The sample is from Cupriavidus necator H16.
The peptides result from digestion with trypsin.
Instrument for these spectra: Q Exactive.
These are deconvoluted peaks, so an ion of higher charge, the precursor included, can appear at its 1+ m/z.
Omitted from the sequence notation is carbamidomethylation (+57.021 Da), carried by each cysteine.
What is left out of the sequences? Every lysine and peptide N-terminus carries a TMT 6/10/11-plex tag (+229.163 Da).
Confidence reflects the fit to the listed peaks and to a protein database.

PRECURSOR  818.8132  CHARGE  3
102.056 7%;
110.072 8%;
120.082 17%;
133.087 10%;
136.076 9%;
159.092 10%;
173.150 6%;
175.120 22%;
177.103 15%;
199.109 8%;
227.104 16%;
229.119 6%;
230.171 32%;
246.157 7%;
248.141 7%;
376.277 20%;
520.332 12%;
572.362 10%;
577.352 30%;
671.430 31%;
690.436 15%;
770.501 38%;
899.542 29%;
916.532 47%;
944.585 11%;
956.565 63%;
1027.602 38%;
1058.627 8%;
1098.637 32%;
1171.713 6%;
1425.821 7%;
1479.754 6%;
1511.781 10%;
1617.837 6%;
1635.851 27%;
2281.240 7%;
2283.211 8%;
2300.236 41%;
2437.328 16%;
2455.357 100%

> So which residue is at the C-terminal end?
The residue is lysine (K).

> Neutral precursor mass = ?
That works out to 2453.418 Da: (m/z − 1.00728) × 3.

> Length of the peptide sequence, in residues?
21 amino acid residues.

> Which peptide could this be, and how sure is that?
LGATVVEGAAIVDLPELGGSK 0.99

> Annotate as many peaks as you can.
102.056 is immonium E, 199.109 is internal PE-CO, 227.104 is internal PE, 229.119 is internal VE, 230.171 is tag ion, 376.277 is y1, 520.332 is y3, 572.362 is b4, 577.352 is y4, 671.430 is b5, 690.436 is y5, 770.501 is b6, 899.542 is b7, 916.532 is y7, 956.565 is b8, 1027.602 is b9, 1098.637 is b10, 1425.821 is b13

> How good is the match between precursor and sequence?
Theory gives m/z 818.8122; the error is then +1.3 ppm.

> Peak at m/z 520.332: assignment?
The identity of the m/z 520.332 peak is y3: the last 3 residues (GSK), charge 1+.